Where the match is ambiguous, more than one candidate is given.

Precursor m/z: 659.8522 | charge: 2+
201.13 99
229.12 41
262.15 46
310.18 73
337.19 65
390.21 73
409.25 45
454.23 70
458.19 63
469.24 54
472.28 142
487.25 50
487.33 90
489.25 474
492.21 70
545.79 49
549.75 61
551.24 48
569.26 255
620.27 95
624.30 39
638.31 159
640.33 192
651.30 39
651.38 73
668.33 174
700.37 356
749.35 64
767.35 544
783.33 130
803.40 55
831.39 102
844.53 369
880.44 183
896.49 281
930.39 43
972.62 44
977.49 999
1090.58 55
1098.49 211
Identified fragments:
310.18: y(2)
409.25: y(3)
638.31: y(5)
767.35: y(6)
880.44: y(7)
977.49: y(8)
489.25: y(8) 2+
1090.58: y(9)
545.79: y(9) 2+
229.12: b(2)
749.35: y(6)-H2O
201.13: a(2)
454.23: internal-PIEN
458.19: internal-ENDV
492.21: internal-NDVY
569.26: internal-PIEND
668.33: internal-PIENDV
Putative peptide: DLLPIENDVYK
P(correct): 99%
Alternative assignments: none in contention
PTMs: none; Elemental formula: C60H95N13O20; Monoisotopic mass: 1317.6816 Da; Mass error: +6.2 ppm; Intensity explained: 56%; Backbone bonds with an ion: 7 of 10; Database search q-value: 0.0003; Measured neutral mass: 1317.690 Da; Specificity: one end was not made by the enzyme; Residues the ladder does not order: D1-L2, N7-D8, Y10-K11

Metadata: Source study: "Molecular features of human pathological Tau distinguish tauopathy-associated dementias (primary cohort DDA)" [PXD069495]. The sample is from Homo sapiens. Recorded for this sample: material: cerebral cortex; clinical group: Alzheimer disease; extract: sarkosyl-insoluble fraction. Peptides were generated by digestion with trypsin. Recorded on timsTOF Pro.